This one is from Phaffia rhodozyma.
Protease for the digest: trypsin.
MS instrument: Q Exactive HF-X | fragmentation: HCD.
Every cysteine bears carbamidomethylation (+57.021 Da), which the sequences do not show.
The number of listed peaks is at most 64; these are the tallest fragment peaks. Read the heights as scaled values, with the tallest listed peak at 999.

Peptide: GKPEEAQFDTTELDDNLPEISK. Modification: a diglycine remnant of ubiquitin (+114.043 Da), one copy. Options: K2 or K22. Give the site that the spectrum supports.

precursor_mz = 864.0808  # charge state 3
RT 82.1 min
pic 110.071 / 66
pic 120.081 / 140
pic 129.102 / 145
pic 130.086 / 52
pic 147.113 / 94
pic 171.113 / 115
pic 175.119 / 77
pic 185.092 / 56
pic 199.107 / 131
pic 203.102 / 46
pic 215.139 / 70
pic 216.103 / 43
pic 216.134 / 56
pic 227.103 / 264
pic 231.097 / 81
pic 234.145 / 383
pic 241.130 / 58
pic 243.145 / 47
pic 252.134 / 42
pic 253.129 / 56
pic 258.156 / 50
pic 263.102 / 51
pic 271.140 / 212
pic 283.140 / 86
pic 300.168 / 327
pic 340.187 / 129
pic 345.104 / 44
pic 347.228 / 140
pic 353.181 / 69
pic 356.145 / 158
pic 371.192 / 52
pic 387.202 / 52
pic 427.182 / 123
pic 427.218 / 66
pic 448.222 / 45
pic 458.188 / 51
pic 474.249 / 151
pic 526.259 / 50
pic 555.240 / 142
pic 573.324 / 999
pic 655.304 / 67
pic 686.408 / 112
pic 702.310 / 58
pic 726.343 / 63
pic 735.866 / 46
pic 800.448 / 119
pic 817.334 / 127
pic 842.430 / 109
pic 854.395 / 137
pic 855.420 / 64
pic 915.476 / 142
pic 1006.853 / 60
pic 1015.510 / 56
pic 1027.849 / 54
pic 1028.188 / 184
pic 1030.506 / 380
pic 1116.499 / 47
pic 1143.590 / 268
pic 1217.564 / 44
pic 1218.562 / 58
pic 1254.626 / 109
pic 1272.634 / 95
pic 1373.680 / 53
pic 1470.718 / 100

Supporting ion data: y(2) at 234.145, y(5) at 573.324 and y(9) at 1030.506. Fit: K2, not K22. K2 is the site: GK[GG]PEEAQFDTTELDDNLPEISK.

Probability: 99%
Peak annotations: 573.32 = y(5) | 234.15 = y(2) | 1030.51 = y(9) | 300.17 = b(2) | 1143.59 = y(10) | 227.10 = internal-PE | 356.15 = internal-PEE | 129.10 = y(1)-H2O | 915.48 = y(8) | 555.24 = internal-PEEAQ | 120.08 = Imm-F | 347.23 = y(3) | 854.40 = b(7) | 199.11 = internal-PE-CO | 340.19 = internal-LPE | 427.18 = internal-PEEA | 800.45 = y(7) | 686.41 = y(6) | 1254.63 = y(11)-H2O | 1272.63 = y(11) | 147.11 = y(1) | 283.14 = b(2)-NH3 | 231.10 = internal-TE | 655.30 = b(5) | 427.22 = internal-PEIS | 726.34 = b(6) | 702.31 = internal-PEEAQF | 185.09 = internal-TT-H2O | 216.13 = y(2)-H2O | 1373.68 = y(12) | 130.09 = y(1)-NH3 | 263.10 = internal-FD | 458.19 = internal-EEAQ | 526.26 = b(4) | 1116.50 = b(9) | 203.10 = internal-TT | 345.10 = internal-DDN